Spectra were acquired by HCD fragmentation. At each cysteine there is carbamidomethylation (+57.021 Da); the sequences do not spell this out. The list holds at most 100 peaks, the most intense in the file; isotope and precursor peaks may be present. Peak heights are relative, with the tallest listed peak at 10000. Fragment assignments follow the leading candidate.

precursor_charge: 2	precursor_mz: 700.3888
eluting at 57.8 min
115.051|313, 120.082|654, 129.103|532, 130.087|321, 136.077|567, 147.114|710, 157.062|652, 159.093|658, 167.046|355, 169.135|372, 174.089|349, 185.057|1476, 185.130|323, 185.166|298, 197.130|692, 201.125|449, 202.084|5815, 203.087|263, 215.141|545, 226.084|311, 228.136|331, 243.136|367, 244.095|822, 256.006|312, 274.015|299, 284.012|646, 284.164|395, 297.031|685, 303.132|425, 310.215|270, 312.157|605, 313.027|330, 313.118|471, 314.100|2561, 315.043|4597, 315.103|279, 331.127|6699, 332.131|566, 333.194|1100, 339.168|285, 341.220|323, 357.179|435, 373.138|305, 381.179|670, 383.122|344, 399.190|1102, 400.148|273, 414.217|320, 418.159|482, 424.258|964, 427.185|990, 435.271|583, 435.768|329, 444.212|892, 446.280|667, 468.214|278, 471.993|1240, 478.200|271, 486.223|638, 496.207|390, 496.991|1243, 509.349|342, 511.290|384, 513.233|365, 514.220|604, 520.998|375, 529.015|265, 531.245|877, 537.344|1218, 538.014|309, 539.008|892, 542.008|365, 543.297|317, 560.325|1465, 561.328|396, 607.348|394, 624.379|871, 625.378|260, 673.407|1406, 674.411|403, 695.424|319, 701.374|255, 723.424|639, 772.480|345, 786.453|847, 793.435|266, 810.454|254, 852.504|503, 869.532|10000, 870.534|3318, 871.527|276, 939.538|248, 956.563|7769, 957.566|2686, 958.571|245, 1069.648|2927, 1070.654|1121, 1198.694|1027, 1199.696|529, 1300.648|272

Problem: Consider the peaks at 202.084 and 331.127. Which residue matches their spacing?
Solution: Observed 129.043, residue mass 129.043, matched to glutamate (E).

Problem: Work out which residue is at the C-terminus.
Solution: K, that is, lysine.

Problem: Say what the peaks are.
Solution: [(129.103, "y(1)-H2O"), (130.087, "y(1)-NH3"), (147.114, "y(1)"), (159.093, "W immonium"), (169.135, "int PV-CO"), (174.089, "a(2)"), (185.057, "b(2)-NH3"), (197.130, "int PV"), (201.125, "int LS"), (202.084, "b(2)"), (203.087, "b(2) M+1"), (215.141, "int EL-CO"), (226.084, "int NE-H2O"), (228.136, "int LN"), (243.136, "int EL"), (244.095, "int NE"), (284.164, "int SPV"), (303.132, "a(3)"), (310.215, "int PVL"), (313.118, "b(3)-H2O"), (314.100, "b(3)-NH3"), (315.103, "b(3)-NH3 M+1"), (331.127, "b(3)"), (332.131, "b(3) M+1"), (333.194, "y(2)"), (339.168, "int NEL-H2O"), (341.220, "int LNL"), (357.179, "int NEL"), (414.217, "int NLW"), (424.258, "int PVLN"), (427.185, "b(4)-NH3"), (435.271, "y(7)^2"), (435.768, "y(7)^2 M+1"), (444.212, "b(4)"), (446.280, "y(3)"), (513.233, "b(5)-H2O"), (514.220, "b(5)-NH3"), (531.245, "b(5)"), (537.344, "int PVLNL"), (543.297, "y(4)-NH3"), (560.325, "y(4)"), (561.328, "y(4) M+1"), (673.407, "y(5)"), (674.411, "y(5) M+1"), (723.424, "int PVLNLW"), (772.480, "y(6)"), (852.504, "y(7)-NH3"), (869.532, "y(7)"), (870.534, "y(7) M+1"), (939.538, "y(8)-NH3"), (956.563, "y(8)"), (957.566, "y(8) M+1"), (958.571, "y(8) M+2"), (1069.648, "y(9)"), (1070.654, "y(9) M+1"), (1198.694, "y(10)"), (1199.696, "y(10) M+1")]

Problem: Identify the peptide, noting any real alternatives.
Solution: SNELSPVLNLWK
Chance of being right: 99%

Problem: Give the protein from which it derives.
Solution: Cytoplasmic dynein 2 heavy chain 1 (DYNC2H1, Q8NCM8), residues 4037 to 4048.

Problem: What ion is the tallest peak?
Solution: The ion y(7) accounts for m/z 869.532: the last 7 residues (PVLNLWK), charge 1+.

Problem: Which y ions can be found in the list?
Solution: y1, y2, y3, y4, y5, y6, y7, y8, y9 and y10.

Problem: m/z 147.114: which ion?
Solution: The peak at m/z 147.114 belongs to y(1), i.e. the last residue (K), charge 1+.